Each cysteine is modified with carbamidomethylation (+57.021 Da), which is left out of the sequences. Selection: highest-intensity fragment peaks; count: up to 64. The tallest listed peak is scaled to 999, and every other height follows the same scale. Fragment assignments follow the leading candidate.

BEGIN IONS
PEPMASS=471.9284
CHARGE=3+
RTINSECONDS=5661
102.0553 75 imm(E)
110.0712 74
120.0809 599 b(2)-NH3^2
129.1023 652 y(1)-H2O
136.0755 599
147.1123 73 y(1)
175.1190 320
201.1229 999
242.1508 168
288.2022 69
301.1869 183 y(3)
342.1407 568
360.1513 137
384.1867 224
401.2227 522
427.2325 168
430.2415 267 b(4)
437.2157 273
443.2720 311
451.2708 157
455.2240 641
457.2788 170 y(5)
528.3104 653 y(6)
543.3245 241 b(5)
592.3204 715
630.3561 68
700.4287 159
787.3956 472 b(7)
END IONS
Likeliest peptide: RVSSLEDVAGVGPK
Estimated confidence: confident, 99%
Lower-ranked matches: -
Mods: none
Molecular formula: C60H104N18O21
Calculated monoisotopic mass: 1412.7623 Da
Precursor mass error: +0.7 ppm
Explained intensity: 35%
Source protein: UvrABC system protein C (uvrC, Q88FJ7)
Protein positions: 550-563
Species: Pseudomonas putida
Measured neutral mass: 1412.763 Da
Order taken from the database: R1-S4, E6-D7, G10-V11, G12-P13

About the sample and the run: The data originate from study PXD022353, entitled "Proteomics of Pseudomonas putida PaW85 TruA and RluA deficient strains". Sample: Pseudomonas putida KT2440. Digest: trypsin. For these measurements the instrument was LTQ Orbitrap XL.